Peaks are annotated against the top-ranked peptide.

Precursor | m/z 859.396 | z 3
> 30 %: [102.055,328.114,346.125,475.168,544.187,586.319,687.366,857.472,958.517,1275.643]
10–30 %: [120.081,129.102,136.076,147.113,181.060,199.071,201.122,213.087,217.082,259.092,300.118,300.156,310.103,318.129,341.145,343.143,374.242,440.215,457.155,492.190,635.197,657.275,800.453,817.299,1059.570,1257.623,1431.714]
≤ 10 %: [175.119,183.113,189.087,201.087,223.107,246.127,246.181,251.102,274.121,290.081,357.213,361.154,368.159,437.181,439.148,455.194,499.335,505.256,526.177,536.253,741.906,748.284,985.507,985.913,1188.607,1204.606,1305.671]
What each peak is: 147.113 y1, 246.181 y2, 374.242 y3, 586.319 y5, 687.366 y6, 800.453 y7, 857.472 y8, 958.517 y9, 1059.570 y10, 1188.607 y11, 1275.643 y12, 217.082 b2, 346.125 b3, 475.168 b4, 635.197 b5, 748.284 b6, 129.102 y1-H2O, 357.213 y3-NH3, 1257.623 y12-H2O, 199.071 b2-H2O, 328.114 b3-H2O, 457.155 b4-H2O, 817.299 b7-H2O, 189.087 a2, 318.129 a3, 183.113 int LS-H2O, 201.122 int LS, 213.087 int PD, 223.107 int SY-CO, 246.127 int C(cam)L-CO, 251.102 int SY, 259.092 int EE, 274.121 int C(cam)L, 290.081 int EC(cam), 341.145 int PDQ, 343.143 int C(cam)LS-H2O, 361.154 int C(cam)LS, 368.159 int YFG, 440.215 int PDQV, 455.194 int SYFG, 102.055 imm. E, 120.081 imm. F, 136.076 imm. Y
Peptide: (fo)-STEEC(cam)LSYFGVSETTGLTPDQVK
Assignment confidence: 0.85
Could also be: nothing close
Mods: formylation on the N-terminus and carbamidomethylation on C5; Explained intensity: 79%; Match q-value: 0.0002; Source protein: Sarcoplasmic/endoplasmic reticulum calcium ATPase 1 (Atp2a1, Q8R429); Residues: 8-30; Taxon: Mus musculus; Neutral mass: 2575.166 Da

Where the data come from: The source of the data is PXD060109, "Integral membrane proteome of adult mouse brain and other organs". The sample was sourced from Mus musculus. Experimental condition: genotype: wild type; material: skeletal muscle; extract: integral membrane fraction (carbonate-extracted); time: adult. The digesting enzyme was trypsin.